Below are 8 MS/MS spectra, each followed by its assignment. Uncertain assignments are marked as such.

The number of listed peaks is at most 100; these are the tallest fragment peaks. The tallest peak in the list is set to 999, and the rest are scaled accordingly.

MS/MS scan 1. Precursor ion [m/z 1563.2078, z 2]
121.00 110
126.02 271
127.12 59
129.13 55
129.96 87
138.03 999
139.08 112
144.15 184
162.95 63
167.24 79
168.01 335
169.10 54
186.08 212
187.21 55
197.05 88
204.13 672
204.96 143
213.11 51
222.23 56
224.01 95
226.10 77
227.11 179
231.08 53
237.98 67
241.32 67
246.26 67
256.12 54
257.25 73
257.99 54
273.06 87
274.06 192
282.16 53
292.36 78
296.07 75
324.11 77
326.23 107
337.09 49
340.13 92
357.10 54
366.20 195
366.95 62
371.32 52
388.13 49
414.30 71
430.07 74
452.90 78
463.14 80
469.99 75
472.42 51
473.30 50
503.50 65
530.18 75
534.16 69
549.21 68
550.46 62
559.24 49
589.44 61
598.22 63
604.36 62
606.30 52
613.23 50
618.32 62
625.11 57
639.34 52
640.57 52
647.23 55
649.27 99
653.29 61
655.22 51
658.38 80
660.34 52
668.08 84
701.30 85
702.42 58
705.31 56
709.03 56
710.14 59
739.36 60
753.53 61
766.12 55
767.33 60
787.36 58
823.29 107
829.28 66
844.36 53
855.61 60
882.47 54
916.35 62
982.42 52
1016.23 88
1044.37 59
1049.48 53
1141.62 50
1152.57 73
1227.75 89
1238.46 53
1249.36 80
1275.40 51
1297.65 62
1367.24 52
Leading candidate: no peptide assigned

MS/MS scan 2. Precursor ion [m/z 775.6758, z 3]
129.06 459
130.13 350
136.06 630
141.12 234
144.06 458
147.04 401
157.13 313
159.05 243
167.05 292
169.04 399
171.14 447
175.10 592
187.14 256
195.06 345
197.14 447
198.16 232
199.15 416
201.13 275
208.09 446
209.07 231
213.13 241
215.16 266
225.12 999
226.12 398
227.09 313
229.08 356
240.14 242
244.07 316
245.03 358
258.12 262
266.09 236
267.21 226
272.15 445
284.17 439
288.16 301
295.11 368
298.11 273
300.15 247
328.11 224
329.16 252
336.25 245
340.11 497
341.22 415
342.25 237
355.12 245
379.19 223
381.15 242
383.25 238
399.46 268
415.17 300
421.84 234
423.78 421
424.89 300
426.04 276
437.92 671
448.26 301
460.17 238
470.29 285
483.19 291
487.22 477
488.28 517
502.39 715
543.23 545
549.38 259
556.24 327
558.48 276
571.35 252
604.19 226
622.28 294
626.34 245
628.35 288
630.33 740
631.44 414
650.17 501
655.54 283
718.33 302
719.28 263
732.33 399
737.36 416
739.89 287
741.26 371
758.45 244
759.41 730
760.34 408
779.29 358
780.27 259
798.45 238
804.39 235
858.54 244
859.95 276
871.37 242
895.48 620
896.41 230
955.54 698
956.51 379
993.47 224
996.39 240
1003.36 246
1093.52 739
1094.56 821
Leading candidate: SHDFYSHELSS(ph)PVESPASLR (0.85); SHDFYSHELS(ph)SPVESPASLR (0.15)
Labelled peaks under the best match: 136.06 [imm(Y)] | 157.13 [y1-H2O] | 175.10 [y1] | 197.14 [a2] | 225.12 [b2] | 244.07 [b4++] | 288.16 [y2] | 340.11 [b3] | 487.22 [b4] | 502.39 [b8++] | 543.23 [y5] | 622.28 [a5] | 630.33 [y6] | 650.17 [b5] | 737.36 [b6] | 759.41 [y7] | 760.34 [y7 isotope] | 858.54 [y8] | 955.54 [y9] | 956.51 [y9 isotope] | 993.47 [y17++] | 1003.36 [b8]

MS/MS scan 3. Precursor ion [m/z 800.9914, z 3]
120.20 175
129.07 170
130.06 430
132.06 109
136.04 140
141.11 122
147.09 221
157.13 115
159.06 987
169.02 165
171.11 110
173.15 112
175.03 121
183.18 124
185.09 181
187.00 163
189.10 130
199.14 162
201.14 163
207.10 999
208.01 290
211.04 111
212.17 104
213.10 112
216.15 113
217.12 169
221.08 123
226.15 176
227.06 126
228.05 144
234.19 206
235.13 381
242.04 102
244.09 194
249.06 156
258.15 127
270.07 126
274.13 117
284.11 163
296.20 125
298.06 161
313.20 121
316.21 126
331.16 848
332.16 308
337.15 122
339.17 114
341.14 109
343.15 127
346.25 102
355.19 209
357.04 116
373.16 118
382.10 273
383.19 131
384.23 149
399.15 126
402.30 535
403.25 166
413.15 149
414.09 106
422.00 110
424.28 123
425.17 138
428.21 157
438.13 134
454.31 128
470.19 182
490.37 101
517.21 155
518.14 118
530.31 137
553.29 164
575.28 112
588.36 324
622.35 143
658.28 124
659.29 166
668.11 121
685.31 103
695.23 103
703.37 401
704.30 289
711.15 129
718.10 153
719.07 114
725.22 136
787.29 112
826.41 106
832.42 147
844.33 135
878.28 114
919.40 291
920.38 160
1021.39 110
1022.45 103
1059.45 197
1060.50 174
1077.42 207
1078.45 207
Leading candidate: no peptide assigned

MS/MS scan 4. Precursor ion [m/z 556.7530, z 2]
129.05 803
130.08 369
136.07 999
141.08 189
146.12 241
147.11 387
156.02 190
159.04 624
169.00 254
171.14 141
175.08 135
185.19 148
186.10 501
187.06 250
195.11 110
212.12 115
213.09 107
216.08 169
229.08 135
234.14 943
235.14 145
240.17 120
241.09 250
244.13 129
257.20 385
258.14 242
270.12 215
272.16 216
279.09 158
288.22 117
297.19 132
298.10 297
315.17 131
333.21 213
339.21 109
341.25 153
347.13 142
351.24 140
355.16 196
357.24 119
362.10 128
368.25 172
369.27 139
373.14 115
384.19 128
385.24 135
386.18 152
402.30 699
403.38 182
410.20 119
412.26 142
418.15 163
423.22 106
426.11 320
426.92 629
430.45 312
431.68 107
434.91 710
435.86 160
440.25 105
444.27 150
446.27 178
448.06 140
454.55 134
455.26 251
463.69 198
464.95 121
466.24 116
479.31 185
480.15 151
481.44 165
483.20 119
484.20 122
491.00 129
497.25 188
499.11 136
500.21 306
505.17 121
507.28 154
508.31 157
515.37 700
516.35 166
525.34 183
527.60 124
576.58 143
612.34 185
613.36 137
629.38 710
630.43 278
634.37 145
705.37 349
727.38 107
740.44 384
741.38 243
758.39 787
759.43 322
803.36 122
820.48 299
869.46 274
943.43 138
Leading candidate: AGQENIS(ph)VSK (0.95)
Labelled peaks: 129.05 [b2] | 147.11 [y1] | 229.08 [a3] | 234.14 [y2] | 240.17 [b3-NH3] | 257.20 [b3] | 315.17 [y3-H2O or y6-H3PO4++] | 333.21 [y3] | 368.25 [b4-H2O] | 386.18 [b4] | 402.30 [y4-H3PO4] | 403.38 [y4-H3PO4 isotope] | 483.20 [b5-NH3 or y4-NH3] | 500.21 [y4 or b5] | 515.37 [y5-H3PO4] | 516.35 [y5-H3PO4 isotope] | 629.38 [y6-H3PO4] | 630.43 [y6-H3PO4 isotope] | 727.38 [y6] | 758.39 [y7-H3PO4] | 759.43 [y7-H3PO4 isotope] | 943.43 [y9-H3PO4]

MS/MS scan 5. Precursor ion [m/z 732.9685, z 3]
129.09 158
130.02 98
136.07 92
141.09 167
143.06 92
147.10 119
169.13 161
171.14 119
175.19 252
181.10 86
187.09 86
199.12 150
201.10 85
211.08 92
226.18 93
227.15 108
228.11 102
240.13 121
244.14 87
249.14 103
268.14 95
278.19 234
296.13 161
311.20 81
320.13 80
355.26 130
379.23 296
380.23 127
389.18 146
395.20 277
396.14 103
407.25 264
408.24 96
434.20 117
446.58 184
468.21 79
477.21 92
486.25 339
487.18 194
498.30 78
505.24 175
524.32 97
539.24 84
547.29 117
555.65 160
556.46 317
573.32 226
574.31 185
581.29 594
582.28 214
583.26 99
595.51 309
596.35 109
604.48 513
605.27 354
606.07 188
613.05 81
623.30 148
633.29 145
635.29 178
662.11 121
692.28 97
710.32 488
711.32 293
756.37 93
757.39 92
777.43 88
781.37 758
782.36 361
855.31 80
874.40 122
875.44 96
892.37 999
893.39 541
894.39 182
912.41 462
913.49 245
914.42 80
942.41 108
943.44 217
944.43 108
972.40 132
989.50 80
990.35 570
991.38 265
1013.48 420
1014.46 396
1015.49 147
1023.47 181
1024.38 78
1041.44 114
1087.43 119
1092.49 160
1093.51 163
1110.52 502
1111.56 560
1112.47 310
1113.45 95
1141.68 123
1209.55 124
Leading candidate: SIS(ph)HPESGDPPTMAEGEGYR (0.70); S(ph)ISHPESGDPPTMAEGEGYR (0.25)
Labelled peaks under the best match: 136.07 [imm(Y)] | 175.19 [y1] | 201.10 [b2] | 389.18 [b8-H3PO4++] | 395.20 [y3] | 396.14 [y3 isotope] | 407.25 [b4-H3PO4] | 408.24 [b4-H3PO4 isotope] | 477.21 [a4] | 498.30 [y9-H2O++] | 505.24 [b4] | 524.32 [y4] | 581.29 [y5] | 582.28 [y5 isotope] | 604.48 [y11++] | 633.29 [b6-H3PO4] | 662.11 [y12++] | 692.28 [y6-H2O] | 710.32 [y6] | 711.32 [y6 isotope] | 777.43 [b8-H3PO4] | 781.37 [y7] | 782.36 [y7 isotope] | 892.37 [b9-H3PO4] | 893.39 [b9-H3PO4 isotope] | 912.41 [y8] | 913.49 [y8 isotope] | 972.40 [b9-H2O] | 989.50 [b10-H3PO4] | 990.35 [b9] | 991.38 [b9 isotope] | 1013.48 [y9] | 1087.43 [b10] | 1110.52 [y10]

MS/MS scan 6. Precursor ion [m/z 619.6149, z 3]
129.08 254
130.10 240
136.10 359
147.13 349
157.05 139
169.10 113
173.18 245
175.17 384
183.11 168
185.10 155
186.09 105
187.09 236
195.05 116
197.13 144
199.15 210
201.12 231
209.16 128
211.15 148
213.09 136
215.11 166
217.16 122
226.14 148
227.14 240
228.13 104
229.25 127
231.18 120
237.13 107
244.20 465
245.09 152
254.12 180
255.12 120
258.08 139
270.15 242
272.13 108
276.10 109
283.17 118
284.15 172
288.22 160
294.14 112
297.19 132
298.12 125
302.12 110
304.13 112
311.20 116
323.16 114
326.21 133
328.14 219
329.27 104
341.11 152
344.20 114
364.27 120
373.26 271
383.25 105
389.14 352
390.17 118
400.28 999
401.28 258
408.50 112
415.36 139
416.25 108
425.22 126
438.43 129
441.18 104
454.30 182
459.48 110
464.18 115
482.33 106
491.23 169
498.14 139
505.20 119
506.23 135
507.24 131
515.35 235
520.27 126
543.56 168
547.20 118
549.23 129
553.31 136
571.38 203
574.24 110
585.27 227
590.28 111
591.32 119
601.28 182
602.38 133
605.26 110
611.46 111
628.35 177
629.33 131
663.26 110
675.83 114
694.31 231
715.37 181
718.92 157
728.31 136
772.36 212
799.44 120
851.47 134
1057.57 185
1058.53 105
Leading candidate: SS(ph)LAETLDSTGSLDPQR (0.60); S(ph)SLAETLDSTGSLDPQR (0.20); SSLAETLDS(ph)TGSLDPQR (0.05); SSLAETLDST(ph)GSLDPQR (0.05)
Labelled peaks under the best match: 157.05 [b2-H3PO4 or y1-H2O] | 175.17 [y1] | 227.14 [a2] | 270.15 [b3-H3PO4] | 400.28 [y3] | 401.28 [y3 isotope] | 515.35 [y4] | 543.56 [b10++] | 628.35 [y5] | 715.37 [y6] | 772.36 [y7]

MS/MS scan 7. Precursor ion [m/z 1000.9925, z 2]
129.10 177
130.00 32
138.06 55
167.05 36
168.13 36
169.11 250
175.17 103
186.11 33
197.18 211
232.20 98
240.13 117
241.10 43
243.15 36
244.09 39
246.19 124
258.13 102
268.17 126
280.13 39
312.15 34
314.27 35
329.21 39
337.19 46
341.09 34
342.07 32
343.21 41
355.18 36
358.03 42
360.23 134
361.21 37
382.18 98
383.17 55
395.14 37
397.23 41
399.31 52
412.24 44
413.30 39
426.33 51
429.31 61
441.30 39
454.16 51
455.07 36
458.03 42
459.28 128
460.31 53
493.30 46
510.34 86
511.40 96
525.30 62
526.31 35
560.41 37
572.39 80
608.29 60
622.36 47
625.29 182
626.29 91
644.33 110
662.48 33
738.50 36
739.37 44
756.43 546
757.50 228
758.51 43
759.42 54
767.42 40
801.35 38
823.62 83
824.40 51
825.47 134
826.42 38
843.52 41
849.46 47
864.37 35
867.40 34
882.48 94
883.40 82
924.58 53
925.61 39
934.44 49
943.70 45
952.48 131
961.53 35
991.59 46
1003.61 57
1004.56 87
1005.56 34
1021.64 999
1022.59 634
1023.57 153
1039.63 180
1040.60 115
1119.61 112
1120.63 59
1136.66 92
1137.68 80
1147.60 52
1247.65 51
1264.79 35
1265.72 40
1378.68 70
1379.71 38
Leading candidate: KEPVANQDPVS(ph)PSLVQGR (0.98)
Labelled peaks: 175.17 [y1] | 232.20 [y2] | 240.13 [b2-H2O] | 258.13 [b2] | 337.19 [b3-H2O] | 343.21 [y3-NH3] | 355.18 [b3] | 360.23 [y3] | 361.21 [y3 isotope] | 426.33 [a4] | 441.30 [y4-H2O] | 459.28 [y4] | 460.31 [y4 isotope] | 511.40 [y10-H3PO4++] | 525.30 [b5] | 560.41 [y10++] | 572.39 [y5] | 622.36 [b6-NH3] | 738.50 [y7-H2O] | 756.43 [y7] | 757.50 [y7 isotope] | 767.42 [b7] | 823.62 [y16-H3PO4++] | 825.47 [y8-H3PO4] | 826.42 [y8-H3PO4 isotope] | 864.37 [b8-H2O] | 882.48 [b8] | 924.58 [y9-H3PO4] | 925.61 [y9-H3PO4 isotope] | 961.53 [b9-H2O] | 1004.56 [y9-H2O] | 1021.64 [y10-H3PO4] | 1022.59 [y9] | 1023.57 [y9 isotope] | 1119.61 [y10] | 1120.63 [y10 isotope] | 1136.66 [y11-H3PO4] | 1137.68 [y11-H3PO4 isotope] | 1147.60 [b11-H3PO4] | 1264.79 [y12-H3PO4] | 1378.68 [y13-H3PO4] | 1379.71 [y13-H3PO4 isotope]

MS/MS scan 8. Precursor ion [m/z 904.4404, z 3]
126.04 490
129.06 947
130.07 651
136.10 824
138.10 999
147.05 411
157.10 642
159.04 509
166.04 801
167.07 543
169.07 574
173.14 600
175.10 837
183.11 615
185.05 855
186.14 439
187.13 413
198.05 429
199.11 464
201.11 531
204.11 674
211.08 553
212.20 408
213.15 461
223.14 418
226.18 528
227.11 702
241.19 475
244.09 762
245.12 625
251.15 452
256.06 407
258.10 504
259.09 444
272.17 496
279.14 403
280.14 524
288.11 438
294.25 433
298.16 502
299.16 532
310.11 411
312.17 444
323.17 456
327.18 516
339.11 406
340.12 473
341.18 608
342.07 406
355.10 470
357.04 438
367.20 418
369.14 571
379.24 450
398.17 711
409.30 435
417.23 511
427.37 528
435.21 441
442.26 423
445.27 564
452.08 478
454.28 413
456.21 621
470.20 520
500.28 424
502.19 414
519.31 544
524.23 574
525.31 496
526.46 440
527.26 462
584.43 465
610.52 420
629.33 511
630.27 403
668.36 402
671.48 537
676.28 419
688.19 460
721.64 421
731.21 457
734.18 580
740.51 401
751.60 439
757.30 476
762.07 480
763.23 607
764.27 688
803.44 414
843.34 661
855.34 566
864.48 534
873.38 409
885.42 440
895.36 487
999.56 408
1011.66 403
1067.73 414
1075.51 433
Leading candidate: FPDGSGGRGGVC(cam)FLVGATHKRPTT(ph)R picked at isotope +1 (0.30); FPDGSGGRGGVC(cam)FLVGATHKRPT(ph)TR picked at isotope +1 (0.25); FPDGS(ph)GGRGGVC(cam)FLVGATHKRPTTR picked at isotope +1 (0.20); FPDGSGGRGGVC(cam)FLVGAT(ph)HKRPTTR picked at isotope +1 (0.15)
Labelled peaks under the best match: 175.10 [y1] | 417.23 [b4] | 1075.51 [y19++]

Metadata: Sample organism: Mus musculus. The instrument used was Orbitrap Fusion Lumos. Fragment masses are of low resolution, good to about 0.5 m/z.